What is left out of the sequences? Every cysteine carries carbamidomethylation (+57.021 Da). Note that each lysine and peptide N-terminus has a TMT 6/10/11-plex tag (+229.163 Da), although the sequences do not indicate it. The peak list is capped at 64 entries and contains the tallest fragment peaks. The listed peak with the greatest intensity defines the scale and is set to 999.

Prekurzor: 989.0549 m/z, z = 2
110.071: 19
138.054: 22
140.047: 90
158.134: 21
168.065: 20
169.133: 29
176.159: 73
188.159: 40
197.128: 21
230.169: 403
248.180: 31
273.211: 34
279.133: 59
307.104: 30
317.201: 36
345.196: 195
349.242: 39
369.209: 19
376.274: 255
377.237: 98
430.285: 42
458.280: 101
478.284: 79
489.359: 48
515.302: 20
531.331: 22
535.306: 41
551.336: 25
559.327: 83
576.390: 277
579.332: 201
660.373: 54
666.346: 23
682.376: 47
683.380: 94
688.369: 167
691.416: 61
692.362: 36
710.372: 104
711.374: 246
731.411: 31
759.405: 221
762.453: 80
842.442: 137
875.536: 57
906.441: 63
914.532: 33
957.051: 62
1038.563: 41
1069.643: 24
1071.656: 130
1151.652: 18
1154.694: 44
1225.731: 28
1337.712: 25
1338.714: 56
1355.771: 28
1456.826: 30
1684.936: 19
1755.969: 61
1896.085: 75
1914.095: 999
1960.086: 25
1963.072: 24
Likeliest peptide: DLTEAM(ox)PVIADSIK 0.99
Elemental formula: C81[13C]8H151N17[15N]2O28S | Theoretical neutral mass: 1976.0906 Da | Share of listed intensity explained: 48% | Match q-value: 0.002 | Observed mass: 1976.095 Da | Order not shown by the fragments: P7-V8
What each peak is:
- whole tag, 230.169
- a1, 317.201
- b1, 345.196
- y1, 376.274
- a2, 430.285
- b2, 458.280
- y2, 489.359
- a3, 531.331
- b3, 559.327
- y3, 576.390
- a4, 660.373
- b4, 688.369
- y4, 691.416
- a5, 731.411
- b5, 759.405
- y5, 762.453
- b6-CH4SO, 842.442
- y6, 875.536
- b6, 906.441
- precursor-CH4SO++, 957.051
- b8-CH4SO, 1038.563
- y8, 1071.656
- b9-CH4SO, 1151.652
- y9-CH4SO, 1154.694
- y10-CH4SO, 1225.731
- b11-CH4SO, 1337.712

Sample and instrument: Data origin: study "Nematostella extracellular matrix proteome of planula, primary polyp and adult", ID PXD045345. The sample under study is from Nematostella vectensis. The peptides result from digestion with trypsin. Run on Q Exactive.